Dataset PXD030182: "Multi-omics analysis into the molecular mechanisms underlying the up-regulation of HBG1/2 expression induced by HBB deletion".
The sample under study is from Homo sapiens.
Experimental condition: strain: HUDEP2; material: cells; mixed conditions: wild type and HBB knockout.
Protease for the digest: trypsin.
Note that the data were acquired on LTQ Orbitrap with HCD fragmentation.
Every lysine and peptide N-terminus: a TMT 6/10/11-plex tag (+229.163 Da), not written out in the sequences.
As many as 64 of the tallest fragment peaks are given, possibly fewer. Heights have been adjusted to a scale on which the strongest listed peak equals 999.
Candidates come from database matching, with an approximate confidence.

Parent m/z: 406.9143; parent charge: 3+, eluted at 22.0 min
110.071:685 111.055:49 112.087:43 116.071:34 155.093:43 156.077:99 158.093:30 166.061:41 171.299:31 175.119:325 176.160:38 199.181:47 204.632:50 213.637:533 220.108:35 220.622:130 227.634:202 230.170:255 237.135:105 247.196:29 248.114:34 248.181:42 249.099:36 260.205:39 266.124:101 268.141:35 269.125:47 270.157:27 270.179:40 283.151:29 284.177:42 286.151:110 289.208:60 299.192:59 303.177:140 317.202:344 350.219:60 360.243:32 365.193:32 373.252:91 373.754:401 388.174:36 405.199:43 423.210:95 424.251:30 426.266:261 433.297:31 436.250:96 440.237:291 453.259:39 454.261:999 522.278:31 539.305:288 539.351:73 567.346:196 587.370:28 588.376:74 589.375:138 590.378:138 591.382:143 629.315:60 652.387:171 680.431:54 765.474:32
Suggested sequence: SHLLVHQR
Assignment confidence: 60%
Competing matches: SHLIVHQR - 40%
Leucine and isoleucine cannot be told apart here.
Precursor neutral mass: 1217.721 Da
Matched peaks under the best match: 110.071 imm H, 112.087 imm R-NH3, 158.093 y1-NH3, 175.119 y1, 220.622 y3++, 227.634 b2++, 230.170 whole tag, 237.135 VH internal, 266.124 HQ internal, 270.157 y4++, 284.177 b3++, 286.151 y2-NH3, 289.208 a1, 303.177 y2, 317.202 b1, 350.219 LVH internal, 365.193 VHQ internal, 423.210 y3-NH3, 426.266 a2, 436.250 b2-H2O, 440.237 y3, 454.261 b2, 522.278 y4-NH3, 539.305 y4, 539.351 a3, 567.346 b3, 652.387 y5, 680.431 b4, 765.474 y6